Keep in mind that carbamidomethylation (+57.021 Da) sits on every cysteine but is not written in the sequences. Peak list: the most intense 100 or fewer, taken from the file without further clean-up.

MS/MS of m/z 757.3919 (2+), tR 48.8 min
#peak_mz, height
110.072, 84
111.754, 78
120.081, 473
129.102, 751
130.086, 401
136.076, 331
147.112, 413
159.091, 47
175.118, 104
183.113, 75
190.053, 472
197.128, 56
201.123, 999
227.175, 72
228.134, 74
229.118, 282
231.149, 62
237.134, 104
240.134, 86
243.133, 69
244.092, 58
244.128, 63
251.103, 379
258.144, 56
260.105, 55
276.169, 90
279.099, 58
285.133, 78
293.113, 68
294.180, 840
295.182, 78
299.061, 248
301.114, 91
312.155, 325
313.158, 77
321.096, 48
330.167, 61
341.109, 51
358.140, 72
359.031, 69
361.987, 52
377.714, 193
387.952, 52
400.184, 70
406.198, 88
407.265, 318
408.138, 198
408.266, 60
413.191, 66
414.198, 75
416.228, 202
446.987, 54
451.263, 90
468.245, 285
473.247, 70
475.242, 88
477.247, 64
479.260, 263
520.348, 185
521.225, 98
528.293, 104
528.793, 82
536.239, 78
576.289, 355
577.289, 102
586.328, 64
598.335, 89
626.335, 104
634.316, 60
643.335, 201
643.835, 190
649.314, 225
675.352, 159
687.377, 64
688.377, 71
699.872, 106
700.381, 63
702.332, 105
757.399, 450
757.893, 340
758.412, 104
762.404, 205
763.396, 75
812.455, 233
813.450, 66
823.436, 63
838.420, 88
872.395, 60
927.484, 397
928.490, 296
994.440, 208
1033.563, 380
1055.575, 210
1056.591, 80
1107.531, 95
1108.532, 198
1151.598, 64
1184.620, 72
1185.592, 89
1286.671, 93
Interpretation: DLTEKDYEILFK
Confidence: confident, 99%
Mods: none | Elemental formula: C70H108N14O23 | Calculated monoisotopic mass: 1512.7712 Da | Precursor error: -1.3 ppm | Bonds covered: 10 of 11 | Protein's organism: Homo sapiens | Precursor neutral mass: 1512.769 Da | Order not shown by the fragments: Y7-E8
Fragment matches: 120.081 = imm(F), 129.102 = y1-H2O, 130.086 = y1-NH3, 136.076 = imm(Y), 147.112 = y1, 201.123 = a2, 227.175 = internal-IL, 229.118 = b2, 240.134 = internal-EK-H2O, 243.133 = internal-EI, 244.128 = internal-KD, 251.103 = internal-DY-CO, 258.144 = internal-EK, 276.169 = y2-H2O, 279.099 = internal-DY, 293.113 = internal-YE, 294.180 = y2, 295.182 = y2 13C, 312.155 = b3-H2O, 313.158 = b3-H2O 13C, 330.167 = b3, 406.198 = internal-YEI, 407.265 = y3, 408.138 = internal-DYE, 408.266 = y3 13C, 520.348 = y4, 521.225 = internal-DYEI, 528.293 = y8++, 528.793 = y8++ 13C, 643.335 = y10++, 643.835 = y10++ 13C, 699.872 = y11++, 702.332 = b6, 812.455 = y6, 927.484 = y7, 928.490 = y7 13C, 994.440 = b8, 1055.575 = y8, 1107.531 = b9, 1184.620 = y9

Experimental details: The analysed material came from Homo sapiens. The method of fragmentation was HCD.